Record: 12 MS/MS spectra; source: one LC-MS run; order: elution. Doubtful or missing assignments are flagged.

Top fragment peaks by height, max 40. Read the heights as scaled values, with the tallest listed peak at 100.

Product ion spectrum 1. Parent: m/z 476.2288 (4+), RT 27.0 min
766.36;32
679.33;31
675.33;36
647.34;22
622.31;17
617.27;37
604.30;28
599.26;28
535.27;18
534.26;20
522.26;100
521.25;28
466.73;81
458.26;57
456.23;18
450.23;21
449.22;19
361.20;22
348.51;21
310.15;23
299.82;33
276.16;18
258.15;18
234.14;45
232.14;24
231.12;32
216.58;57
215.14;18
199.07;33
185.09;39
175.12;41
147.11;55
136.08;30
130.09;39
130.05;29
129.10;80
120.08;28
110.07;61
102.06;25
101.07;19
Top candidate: ESKLGSAHSEAENGVEEK isolated at M+1 - very likely, 90%
Bonds covered: 6 of 17 | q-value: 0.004 | Protein's organism: Homo sapiens
What each peak is:
ion	m/z
a1	102.06
imm. H	110.07
y1-18	129.10
y1-17	130.09
y1	147.11
b2-18	199.07
b5^2	258.15
y2	276.16
b9^3	299.82
b9^2	449.22
b4	458.26
y6	675.33

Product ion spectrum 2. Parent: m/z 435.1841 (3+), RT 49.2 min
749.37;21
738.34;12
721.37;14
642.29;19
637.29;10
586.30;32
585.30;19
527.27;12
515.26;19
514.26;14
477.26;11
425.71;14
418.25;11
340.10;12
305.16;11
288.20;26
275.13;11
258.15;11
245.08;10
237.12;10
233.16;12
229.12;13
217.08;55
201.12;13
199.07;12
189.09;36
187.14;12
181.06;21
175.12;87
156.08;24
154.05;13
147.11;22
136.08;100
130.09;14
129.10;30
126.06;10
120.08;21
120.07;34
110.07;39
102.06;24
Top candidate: DEGTYTC(cam)ALHH - very likely, 85%; alternatively something else - long shot, 15%
Bonds covered: 5 of 10 | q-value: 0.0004 | Protein's organism: Homo sapiens | Specificity: one end was not made by the enzyme
What each peak is:
ion	m/z
imm. E	102.06
imm. H	110.07
imm. Y	136.08
y1	156.08
a2	217.08
b2	245.08
y2-18	275.13
y4	477.26
y5	637.29
y6	738.34

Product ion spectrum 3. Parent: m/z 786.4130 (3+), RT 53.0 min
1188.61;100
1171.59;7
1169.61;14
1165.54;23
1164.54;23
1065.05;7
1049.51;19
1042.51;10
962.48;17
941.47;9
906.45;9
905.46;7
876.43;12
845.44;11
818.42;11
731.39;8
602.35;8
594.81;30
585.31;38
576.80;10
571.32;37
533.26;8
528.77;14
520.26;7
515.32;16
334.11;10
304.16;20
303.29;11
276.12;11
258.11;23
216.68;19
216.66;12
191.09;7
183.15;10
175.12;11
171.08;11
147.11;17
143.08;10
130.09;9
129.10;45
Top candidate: unidentified

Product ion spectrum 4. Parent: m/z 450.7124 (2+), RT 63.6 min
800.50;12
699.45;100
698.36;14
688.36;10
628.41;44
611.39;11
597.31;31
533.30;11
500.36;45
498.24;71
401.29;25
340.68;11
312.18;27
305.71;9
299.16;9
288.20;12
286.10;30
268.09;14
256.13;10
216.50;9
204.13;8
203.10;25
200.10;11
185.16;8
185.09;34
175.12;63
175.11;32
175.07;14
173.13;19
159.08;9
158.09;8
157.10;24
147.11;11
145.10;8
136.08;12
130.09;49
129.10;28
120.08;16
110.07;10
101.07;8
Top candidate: DSTVGEHR - near certain, 99%
Bonds covered: 5 of 7 | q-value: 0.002 | Protein's organism: Homo sapiens | Specificity: one end was not made by the enzyme
What each peak is:
ion	m/z
imm. H	110.07
y1-17	158.09
a2	175.07
y1	175.12
b3-18	286.10
y5^2	299.16
y2	312.18
y6-18^2	340.68
y4	498.24
y5	597.31
y6	698.36

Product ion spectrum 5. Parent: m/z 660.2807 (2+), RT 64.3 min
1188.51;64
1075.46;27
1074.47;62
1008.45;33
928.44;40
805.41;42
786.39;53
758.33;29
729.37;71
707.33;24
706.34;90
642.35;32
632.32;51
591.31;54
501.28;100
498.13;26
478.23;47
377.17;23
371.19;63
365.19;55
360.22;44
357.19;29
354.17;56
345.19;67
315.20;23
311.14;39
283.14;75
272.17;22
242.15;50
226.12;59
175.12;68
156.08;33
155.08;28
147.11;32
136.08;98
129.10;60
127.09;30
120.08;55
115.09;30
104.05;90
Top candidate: MNN(-nh3)GDVDLTSDR - likely, 65%; alternatively MN(-nh3)NGDVDLTSDR - long shot, 5%; alternatively something else - long shot, 30%
What each peak is under the best match:
ion	m/z
imm. M	104.05
y1	175.12
y3	377.17
y4	478.23
b5-17	498.13
y5	591.31
y6	706.34
y7	805.41
y10	1074.47
y11	1188.51

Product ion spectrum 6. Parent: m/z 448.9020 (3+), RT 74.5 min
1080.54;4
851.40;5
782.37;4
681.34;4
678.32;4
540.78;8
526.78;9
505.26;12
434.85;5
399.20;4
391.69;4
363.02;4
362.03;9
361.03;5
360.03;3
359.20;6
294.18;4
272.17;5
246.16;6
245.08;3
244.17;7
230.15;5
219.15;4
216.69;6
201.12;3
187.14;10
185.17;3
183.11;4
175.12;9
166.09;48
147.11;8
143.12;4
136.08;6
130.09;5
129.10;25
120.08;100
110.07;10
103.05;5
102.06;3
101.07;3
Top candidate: TKEQASHLGGAVF - likely, 80%; alternatively something else - long shot, 20%
What each peak is:
ion	m/z
imm. Q	101.07
imm. E	102.06
imm. H	110.07
imm. F	120.08
y1	166.09
b2	230.15
b7^2	391.69
b10^2	505.26
b11^2	540.78
b11	1080.54

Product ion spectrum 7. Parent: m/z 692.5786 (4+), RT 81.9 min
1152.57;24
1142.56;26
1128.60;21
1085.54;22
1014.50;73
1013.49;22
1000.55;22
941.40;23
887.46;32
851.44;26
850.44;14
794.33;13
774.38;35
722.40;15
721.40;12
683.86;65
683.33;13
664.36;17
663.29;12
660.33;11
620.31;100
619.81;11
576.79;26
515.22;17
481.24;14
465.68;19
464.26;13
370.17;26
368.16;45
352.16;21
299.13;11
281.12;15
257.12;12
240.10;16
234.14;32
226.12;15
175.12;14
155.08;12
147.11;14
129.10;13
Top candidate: TMHGHDHNVS(-h2o)SVAIM(ox)PNGDHIVSASR - long shot, 20%; alternatively TMHGHDHNVSS(-h2o)VAIM(ox)PNGDHIVSASR - long shot, 20%; alternatively something else - toss-up, 60%
What each peak is under the best match:
ion	m/z
y1	175.12
b8^2	465.68
b9^2	515.22
y11^2	576.79
y11	1152.57

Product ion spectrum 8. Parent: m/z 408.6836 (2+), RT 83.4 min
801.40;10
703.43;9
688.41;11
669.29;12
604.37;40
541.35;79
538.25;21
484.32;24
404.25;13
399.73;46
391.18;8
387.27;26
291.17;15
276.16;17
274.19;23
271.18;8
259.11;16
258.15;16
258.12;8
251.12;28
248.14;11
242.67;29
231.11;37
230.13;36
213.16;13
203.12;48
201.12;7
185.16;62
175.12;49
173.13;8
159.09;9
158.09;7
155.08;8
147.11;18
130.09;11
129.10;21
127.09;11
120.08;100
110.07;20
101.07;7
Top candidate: AGDSSSHR - long shot, 25%; alternatively something else - likely, 75%
What each peak is:
ion	m/z
a2	101.07
imm. H	110.07
y1-17	158.09
y1	175.12

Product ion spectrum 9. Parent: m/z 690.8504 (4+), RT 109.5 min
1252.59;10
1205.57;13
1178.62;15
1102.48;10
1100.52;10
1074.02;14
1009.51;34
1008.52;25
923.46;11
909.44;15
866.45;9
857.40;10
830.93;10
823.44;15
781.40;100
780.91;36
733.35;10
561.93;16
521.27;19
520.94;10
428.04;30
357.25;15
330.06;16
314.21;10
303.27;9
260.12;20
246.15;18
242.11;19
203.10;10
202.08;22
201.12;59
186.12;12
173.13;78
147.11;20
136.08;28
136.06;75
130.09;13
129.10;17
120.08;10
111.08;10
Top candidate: SLLSNVEGDNAVPMQHNN(deam)RPTQPLK - toss-up, 40%; alternatively SLLSNVEGDNAVPMQHN(deam)NRPTQPLK - long shot, 35%; alternatively SLLSNVEGDNAVPMQ(deam)HNNRPTQPLK - long shot, 5%; alternatively SLLSNVEGDNAVPMQHNNRPTQ(deam)PLK - long shot, 5%
Protein's organism: Homo sapiens
What each peak is under the best match:
ion	m/z
y1-18	129.10
y1-17	130.09
y1	147.11
a2	173.13
b2	201.12
internal SN	202.08
b3	314.21
y3	357.25
y13^3	521.27
y13^2	781.40
y14^2	830.93
y15^2	866.45
y16^2	923.46
y18^2	1009.51
y19^2	1074.02
b11	1100.52

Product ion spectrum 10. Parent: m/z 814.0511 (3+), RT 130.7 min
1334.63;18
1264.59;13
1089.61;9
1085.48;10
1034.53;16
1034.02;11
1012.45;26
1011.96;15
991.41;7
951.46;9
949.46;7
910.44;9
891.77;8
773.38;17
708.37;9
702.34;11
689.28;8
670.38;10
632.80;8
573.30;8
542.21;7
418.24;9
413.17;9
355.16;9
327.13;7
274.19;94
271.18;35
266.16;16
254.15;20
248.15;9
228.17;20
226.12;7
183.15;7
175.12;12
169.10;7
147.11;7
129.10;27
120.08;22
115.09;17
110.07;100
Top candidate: LR(cit)FPAEDEFPDLSAHNNHMAK - toss-up, 40%; alternatively something else - toss-up, 60%
What each peak is:
ion	m/z
imm. H	110.07
imm. F	120.08
y1-18	129.10
y1	147.11
b2-17	254.15
b2	271.18
internal PAED	413.17
b3	418.24
internal PAEDE	542.21
internal PAEDEF	689.28
y18^2	1011.96
y19^2	1085.48
y12	1334.63

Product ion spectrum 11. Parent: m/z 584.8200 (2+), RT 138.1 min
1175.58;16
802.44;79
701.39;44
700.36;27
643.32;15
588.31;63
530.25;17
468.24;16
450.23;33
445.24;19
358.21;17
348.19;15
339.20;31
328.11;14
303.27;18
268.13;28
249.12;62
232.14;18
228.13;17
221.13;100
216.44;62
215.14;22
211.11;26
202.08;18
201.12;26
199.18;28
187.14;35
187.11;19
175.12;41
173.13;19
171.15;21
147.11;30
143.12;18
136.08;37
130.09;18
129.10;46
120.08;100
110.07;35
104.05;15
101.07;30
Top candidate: LN(-nh3)GVTLNLEGR - toss-up, 60%; alternatively something else - toss-up, 40%
What each peak is:
ion	m/z
y1	175.12
b2	211.11
y2	232.14
b3	268.13
b5-18	450.23
b5	468.24
y5	588.31
y6	701.39
y7	802.44

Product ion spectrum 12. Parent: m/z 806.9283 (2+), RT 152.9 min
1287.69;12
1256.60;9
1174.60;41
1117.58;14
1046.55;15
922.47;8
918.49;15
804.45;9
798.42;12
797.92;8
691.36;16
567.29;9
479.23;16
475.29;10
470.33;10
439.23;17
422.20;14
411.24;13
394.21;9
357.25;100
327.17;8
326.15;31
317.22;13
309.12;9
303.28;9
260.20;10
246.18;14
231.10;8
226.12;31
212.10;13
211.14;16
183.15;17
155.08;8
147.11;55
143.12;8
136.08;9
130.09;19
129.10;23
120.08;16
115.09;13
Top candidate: PGGNLGAQNLSESAAVK - very likely, 90%
Bonds covered: 13 of 16 | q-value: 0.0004 | Protein's organism: Homo sapiens | Specificity: one end was not made by the enzyme
What each peak is:
ion	m/z
y1-18	129.10
y1-17	130.09
y1	147.11
b2	155.08
b3	212.10
y2	246.18
b4-17	309.12
y3	317.22
b4	326.15
a5	411.24
b5-17	422.20
b5	439.23
y5	475.29
b6-17	479.23
b7	567.29
y7	691.36
p-18^2	797.92
p-18^2 isotope	798.42
y8	804.45
y9	918.49
b10	922.47
y10	1046.55
y11	1117.58
y12	1174.60
y13	1287.69

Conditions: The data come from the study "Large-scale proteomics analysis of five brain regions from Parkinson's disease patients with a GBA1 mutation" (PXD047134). Organism of origin: Homo sapiens. The peptides come from proteins digested with trypsin. Recorded with HCD fragmentation (instrument: Q Exactive HF).